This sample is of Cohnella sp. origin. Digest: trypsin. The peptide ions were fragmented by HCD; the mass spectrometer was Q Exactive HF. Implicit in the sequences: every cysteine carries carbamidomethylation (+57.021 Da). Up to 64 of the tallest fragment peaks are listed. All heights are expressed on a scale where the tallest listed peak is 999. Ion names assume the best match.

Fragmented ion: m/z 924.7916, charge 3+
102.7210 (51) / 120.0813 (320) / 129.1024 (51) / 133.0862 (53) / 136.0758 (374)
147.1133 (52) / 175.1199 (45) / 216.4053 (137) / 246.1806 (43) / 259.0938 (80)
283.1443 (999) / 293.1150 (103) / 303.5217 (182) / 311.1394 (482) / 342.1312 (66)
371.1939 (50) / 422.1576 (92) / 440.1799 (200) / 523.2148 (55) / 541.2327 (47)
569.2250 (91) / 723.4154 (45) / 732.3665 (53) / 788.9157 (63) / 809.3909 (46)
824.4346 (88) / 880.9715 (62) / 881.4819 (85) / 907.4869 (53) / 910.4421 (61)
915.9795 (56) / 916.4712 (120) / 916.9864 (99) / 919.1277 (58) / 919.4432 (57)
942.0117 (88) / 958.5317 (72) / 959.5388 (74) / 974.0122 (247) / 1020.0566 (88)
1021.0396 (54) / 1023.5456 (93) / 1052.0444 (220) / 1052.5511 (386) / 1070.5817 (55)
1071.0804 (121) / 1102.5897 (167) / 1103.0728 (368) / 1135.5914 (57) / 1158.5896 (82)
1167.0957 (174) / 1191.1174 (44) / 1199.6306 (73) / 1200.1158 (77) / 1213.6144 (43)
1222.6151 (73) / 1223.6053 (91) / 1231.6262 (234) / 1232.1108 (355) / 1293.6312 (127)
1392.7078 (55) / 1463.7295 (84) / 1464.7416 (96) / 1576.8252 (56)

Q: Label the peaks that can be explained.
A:
147.1133  y1 +K
246.1806  y2 +V
723.4154  y6
1293.6312  y12
1392.7078  y13 +V
1463.7295  y14 +A
732.3665  y14²⁺
1576.8252  y15 +I
788.9157  y15²⁺
824.4346  y16²⁺ +A
880.9715  y17²⁺ +L
974.0122  y19²⁺ +DA
1023.5456  y20²⁺ +V
1052.0444  y21²⁺ +G
1102.5897  y22²⁺ +T
1167.0957  y23²⁺ +E
1231.6262  y24²⁺ +E
311.1394  b2 +FY
440.1799  b3 +E
569.2250  b4 +E
129.1024  y1-H2O
910.4421  y8-NH3
907.4869  y18-H2O²⁺
942.0117  y19-CH4SO²⁺
1020.0566  y21-CH4SO²⁺
1070.5817  y22-CH4SO²⁺
1158.5896  y23-NH3²⁺
1222.6151  y24-H2O²⁺
283.1443  a2
541.2327  a4
919.1277  precursor-NH3³⁺
259.0938  internal-EE
293.1150  internal-YE
371.1939  internal-DALA
422.1576  internal-YEE
120.0813  immonium F
136.0758  immonium Y
1052.5511  y21²⁺ M+1
1071.0804  y22-CH4SO²⁺ M+1
1464.7416  y14 M+1

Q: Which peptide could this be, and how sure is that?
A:
#1 FYEETGVDALAIAVGTAHGM[+15.9949]YKGEVK, probability 0.99

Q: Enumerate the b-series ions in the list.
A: b2, b3 and b4.

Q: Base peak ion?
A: Assignment for m/z 283.1443: a2, i.e. the first 2 residues (FY), charge 1+, minus CO.

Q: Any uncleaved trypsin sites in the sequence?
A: The number of missed sites is 1: after K22.

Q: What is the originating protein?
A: Class II fructose-1,6-bisphosphate aldolase (fba, A0ABT6TRJ3, Cohnella hashimotonis), residues 163 to 188.